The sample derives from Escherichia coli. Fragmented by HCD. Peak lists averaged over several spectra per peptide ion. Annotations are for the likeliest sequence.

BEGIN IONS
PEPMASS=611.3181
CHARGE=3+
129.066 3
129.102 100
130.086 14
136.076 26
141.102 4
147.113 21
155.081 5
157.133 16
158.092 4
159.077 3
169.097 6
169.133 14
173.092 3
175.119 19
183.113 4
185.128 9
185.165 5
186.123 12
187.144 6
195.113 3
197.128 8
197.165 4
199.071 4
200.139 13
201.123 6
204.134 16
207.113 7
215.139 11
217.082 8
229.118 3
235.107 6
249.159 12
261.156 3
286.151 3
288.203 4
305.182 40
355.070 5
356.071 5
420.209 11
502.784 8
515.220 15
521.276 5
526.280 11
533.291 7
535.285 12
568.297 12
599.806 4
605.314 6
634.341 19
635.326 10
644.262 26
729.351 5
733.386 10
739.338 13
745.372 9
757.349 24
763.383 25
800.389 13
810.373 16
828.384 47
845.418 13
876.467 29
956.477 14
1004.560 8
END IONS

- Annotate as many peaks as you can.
    147.113 y1 +K
  204.134 y2 +G
  305.182 y3 +T
  420.209 y4 +D
  533.291 y5 +L
  634.341 y6 +T
  763.383 y7 +E
  876.467 y8 +L
  1004.560 y9 +K
  502.784 y9(2+)
  568.297 y15(3+)
  286.151 b2 +ER
  515.220 b4 +ND
  644.262 b5 +E
  757.349 b6 +L
  828.384 b7 +A
  956.477 b8 +K
  535.285 b9(2+) +L
  599.806 b10(2+) +E
  129.102 y1-H2O
  130.086 y1-NH3
  186.123 y2-H2O
  745.372 y7-H2O
  739.338 b6-H2O
  810.373 b7-H2O
  526.280 b9-H2O(2+)
  729.351 a6
  800.389 a7
  605.314 prec-H2O(3+)
  157.133 int. LA-CO
  159.077 int. TG
  185.128 int. LA
  187.144 int. TL-CO
  197.128 int. TL-H2O
  199.071 int. DT-H2O
  200.139 int. AK
  201.123 int. LD-CO
  215.139 int. TL
  217.082 int. DT
  229.118 int. LD

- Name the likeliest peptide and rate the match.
  ERNDELAKLETLDTGK
ID confidence: very high, 99%
Other possibilities: nothing close